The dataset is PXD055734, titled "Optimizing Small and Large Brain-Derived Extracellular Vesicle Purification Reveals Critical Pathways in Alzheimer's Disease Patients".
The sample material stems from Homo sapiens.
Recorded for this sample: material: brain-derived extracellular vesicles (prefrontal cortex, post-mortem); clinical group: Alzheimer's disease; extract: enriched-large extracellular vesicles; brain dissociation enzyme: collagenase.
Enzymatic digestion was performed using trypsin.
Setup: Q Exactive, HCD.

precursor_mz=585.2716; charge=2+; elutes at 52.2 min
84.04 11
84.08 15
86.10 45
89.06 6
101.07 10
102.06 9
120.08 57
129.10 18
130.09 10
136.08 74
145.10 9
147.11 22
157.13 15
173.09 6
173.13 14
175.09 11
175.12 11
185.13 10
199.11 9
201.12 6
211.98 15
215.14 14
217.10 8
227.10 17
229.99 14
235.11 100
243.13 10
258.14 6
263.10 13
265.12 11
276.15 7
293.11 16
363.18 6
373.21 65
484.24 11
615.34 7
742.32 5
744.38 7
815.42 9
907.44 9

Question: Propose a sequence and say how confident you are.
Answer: DFYELEPEK
Reliability: high, 99%

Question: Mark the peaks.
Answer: 84.04 (Imm-E-H2O); 84.08 (Imm-K-NH3); 86.10 (Imm-L/I); 102.06 (Imm-E); 120.08 (Imm-F); 129.10 (y_1-H2O); 130.09 (y_1-NH3); 136.08 (Imm-Y); 147.11 (y_1); 199.11 (int EP-CO); 215.14 (int EL-CO); 227.10 (int EP); 235.11 (a_2); 243.13 (int EL); 258.14 (y_2-H2O); 263.10 (b_2); 265.12 (int YE-CO); 276.15 (y_2); 293.11 (int YE); 373.21 (y_3); 484.24 (y_4-H2O); 615.34 (y_5); 744.38 (y_6); 907.44 (y_7)

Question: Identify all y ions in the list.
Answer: y1, y2, y3, y5, y6 and y7.